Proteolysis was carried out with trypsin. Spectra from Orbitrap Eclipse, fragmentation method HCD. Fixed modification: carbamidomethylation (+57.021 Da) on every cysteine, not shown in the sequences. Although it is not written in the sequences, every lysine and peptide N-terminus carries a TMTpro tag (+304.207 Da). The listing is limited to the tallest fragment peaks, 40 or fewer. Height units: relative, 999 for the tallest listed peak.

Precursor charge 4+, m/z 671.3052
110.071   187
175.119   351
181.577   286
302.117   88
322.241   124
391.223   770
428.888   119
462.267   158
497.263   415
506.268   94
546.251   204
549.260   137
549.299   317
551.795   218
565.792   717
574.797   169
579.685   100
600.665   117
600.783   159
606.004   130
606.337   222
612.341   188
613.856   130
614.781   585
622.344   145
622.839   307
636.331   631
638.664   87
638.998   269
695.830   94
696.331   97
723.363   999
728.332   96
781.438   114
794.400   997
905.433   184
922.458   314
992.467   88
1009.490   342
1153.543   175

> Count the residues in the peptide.
It contains 22 residues.

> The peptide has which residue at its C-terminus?
Arginine, R.

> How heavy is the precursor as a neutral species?
Result 2681.192 Da; calc: (m/z − 1.00728) × 4.

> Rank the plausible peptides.
- NRHS[Phospho]PDHPGM[Oxidation]GSSQASSSSSLR [firm, 98%]

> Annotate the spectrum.
y1 at 175.12, y4 at 462.27, y5 at 549.30, y6 at 636.33, y7 at 723.36, y8 at 794.40, y9 at 922.46, y10 at 1009.49, y12 at 1153.54, b6++ at 546.25, b7++ at 614.78, y9-NH3 at 905.43, y10-NH3 at 992.47, b4-H3PO4 at 781.44, b4-H3PO4++ at 391.22, b6-H3PO4++ at 497.26, b7-H3PO4++ at 565.79, int. PGM[Oxidation] at 302.12, H immonium at 110.07

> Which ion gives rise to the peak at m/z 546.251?
The peak at m/z 546.251 is the ion b6++, which here means the first 6 residues (NRHSPD), charge 2+.

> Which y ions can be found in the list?
y1, y4, y5, y6, y7, y8, y9, y10 and y12.

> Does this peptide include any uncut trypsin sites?
Cleavage was missed after R2, for a total of 1.

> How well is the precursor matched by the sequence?
Calculated m/z 671.3057 implies an error of -0.8 ppm.